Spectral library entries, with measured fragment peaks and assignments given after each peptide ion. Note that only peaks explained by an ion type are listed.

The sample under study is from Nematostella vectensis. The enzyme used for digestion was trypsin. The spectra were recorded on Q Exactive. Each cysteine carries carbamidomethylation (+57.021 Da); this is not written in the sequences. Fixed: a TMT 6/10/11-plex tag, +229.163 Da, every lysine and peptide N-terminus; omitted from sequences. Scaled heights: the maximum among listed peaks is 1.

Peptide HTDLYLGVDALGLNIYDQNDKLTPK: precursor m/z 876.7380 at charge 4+
BEGIN PEAKS
110.071 | 0.713 (imm. H)
136.075 | 0.464 (imm. Y)
230.170 | 1.000 (whole tag)
376.275 | 0.522 (y1)
385.207 | 0.099 (internal LGVD)
473.327 | 0.515 (y2)
574.374 | 0.095 (y3)
583.302 | 0.156 (b3)
696.387 | 0.271 (b4)
715.391 | 0.145 (internal QNDK)
831.454 | 0.197 (a5)
859.449 | 0.607 (b5)
972.534 | 0.277 (b6)
1029.555 | 0.506 (b7)
1044.714 | 0.197 (y5)
1243.650 | 0.484 (b9)
1314.688 | 0.188 (b10)
1401.850 | 0.145 (y8)
1679.935 | 0.237 (y10)
1907.068 | 0.141 (y12)
2077.168 | 0.190 (y14)
END PEAKS
Est. probability: 0.99

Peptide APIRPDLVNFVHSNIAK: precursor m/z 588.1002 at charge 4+
BEGIN PEAKS
110.071 | 1.000 (imm. H)
112.087 | 0.015 (imm. R-NH3)
120.080 | 0.293 (imm. F)
202.081 | 0.057 (internal SN)
207.087 | 0.020 (internal HS-H2O)
213.086 | 0.029 (internal PD)
225.097 | 0.074 (internal HS)
230.169 | 0.202 (whole tag)
237.133 | 0.016 (internal VH)
273.211 | 0.027 (a1)
301.206 | 0.085 (b1)
321.129 | 0.018 (internal HSN-H2O)
339.140 | 0.023 (internal HSN)
376.274 | 0.181 (y1)
447.311 | 0.406 (y2)
511.341 | 0.024 (b3)
560.394 | 0.120 (y3)
650.415 | 0.029 (b4-NH3)
657.410 | 0.020 (y4-NH3)
667.441 | 0.061 (b4)
674.436 | 0.140 (y4)
743.455 | 0.020 (y5-H2O)
761.467 | 0.251 (y5)
862.495 | 0.023 (b6-NH3)
879.520 | 0.215 (b6)
898.526 | 0.129 (y6)
992.604 | 0.077 (b7)
1091.672 | 0.082 (b8)
1175.187 | 0.030 (prec²⁺)
1205.713 | 0.563 (b9)
1324.786 | 0.286 (a10)
1352.781 | 0.536 (b10)
1423.854 | 0.099 (a11)
1451.849 | 0.333 (b11)
1588.906 | 0.046 (b12)
1657.929 | 0.055 (b13-H2O)
1675.940 | 0.037 (b13)
1771.970 | 0.047 (b14-H2O)
1789.983 | 0.044 (b14)
END PEAKS
Est. probability: 0.99